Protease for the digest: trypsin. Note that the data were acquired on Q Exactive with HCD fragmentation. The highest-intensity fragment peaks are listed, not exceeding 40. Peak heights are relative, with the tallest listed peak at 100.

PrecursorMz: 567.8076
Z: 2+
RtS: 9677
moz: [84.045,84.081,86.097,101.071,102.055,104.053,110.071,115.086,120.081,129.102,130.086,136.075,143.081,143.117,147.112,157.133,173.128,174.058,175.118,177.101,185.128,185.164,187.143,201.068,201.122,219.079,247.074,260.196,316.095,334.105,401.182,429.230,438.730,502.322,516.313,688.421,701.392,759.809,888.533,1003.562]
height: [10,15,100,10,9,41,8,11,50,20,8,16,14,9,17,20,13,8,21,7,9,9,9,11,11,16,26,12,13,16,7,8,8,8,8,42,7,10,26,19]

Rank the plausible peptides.
MDSISVIELK (0.99)

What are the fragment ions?
86.097 imm. L/I, 688.421 y6+, 104.053 imm. M, 888.533 y8+, 247.074 b2+, 129.102 y1-H2O+, 1003.562 y9+, 147.112 y1+, 219.079 a2+, 334.105 b3+, 84.081 imm. K-NH3, 316.095 b3-H2O+, 173.128 int. SI-CO, 260.196 y2+, 201.122 int. SI, 84.045 imm. E-H2O, 102.055 imm. E, 429.230 int. SVIE, 502.322 y4+, 130.086 y1-NH3+

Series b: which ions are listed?
b2 and b3.

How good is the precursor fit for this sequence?
Using the theoretical m/z of 567.8074, one obtains an error of +0.4 ppm.